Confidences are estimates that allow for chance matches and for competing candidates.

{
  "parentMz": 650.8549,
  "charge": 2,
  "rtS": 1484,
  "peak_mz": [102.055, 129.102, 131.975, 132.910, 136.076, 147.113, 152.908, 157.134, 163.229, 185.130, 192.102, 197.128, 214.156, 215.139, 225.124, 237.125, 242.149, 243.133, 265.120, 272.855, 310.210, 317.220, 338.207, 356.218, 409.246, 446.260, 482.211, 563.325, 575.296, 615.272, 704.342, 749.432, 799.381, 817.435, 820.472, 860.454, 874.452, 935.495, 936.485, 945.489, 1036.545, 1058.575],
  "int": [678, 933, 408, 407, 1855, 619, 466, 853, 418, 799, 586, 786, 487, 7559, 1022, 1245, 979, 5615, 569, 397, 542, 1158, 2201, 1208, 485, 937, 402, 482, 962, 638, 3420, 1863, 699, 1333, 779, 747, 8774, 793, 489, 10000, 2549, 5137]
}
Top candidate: EIIAGIEEEGLK
Confidence: almost certain, 99%
Competing matches: none
Chemical formula: C57H97N13O21
Calculated mass: 1299.6922 Da
Precursor error: +2.3 ppm
Explained intensity: 76%
Bond coverage: 9 of 11
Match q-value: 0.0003
Source protein: Propanediol dehydratase medium subunit PduD (pduD, A0A4P9C8G2)
Protein positions: 88-99
Precursor neutral mass: 1299.695 Da
Order not fixed by the main ion series: E1-I2, G10-L11
Identified fragments: a1 102.055; y1-H2O 129.102; y1 147.113; internal IA-CO 157.134; internal IA 185.130; a2 215.139; b2-H2O 225.124; internal IAG 242.149; b2 243.133; y3 317.220; b3-H2O 338.207; b3 356.218; b4-H2O 409.246; y4 446.260; y5 575.296; y6 704.342; y7 817.435; y8 874.452; y9 945.489; y10 1058.575
Further peaks fit a co-eluting peptide: YTTDAVSAGIFR, 2+, precursor 650.83. Ions: b2 265.120; y7 749.432; y8 820.472; y9 935.495; y10 1036.545

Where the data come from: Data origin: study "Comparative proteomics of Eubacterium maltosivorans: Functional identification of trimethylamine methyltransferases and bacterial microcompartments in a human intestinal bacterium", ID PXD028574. The sample is from Eubacterium maltosivorans. The sample: material: cells; medium: basal medium with 2.5 g/L peptone and 2.5 g/L yeast extract; treatment: carnitine; dose: 20 mM; time: late exponential phase. Proteins were cut into peptides with trypsin. How were the spectra acquired? On Orbitrap Exploris 480, using HCD.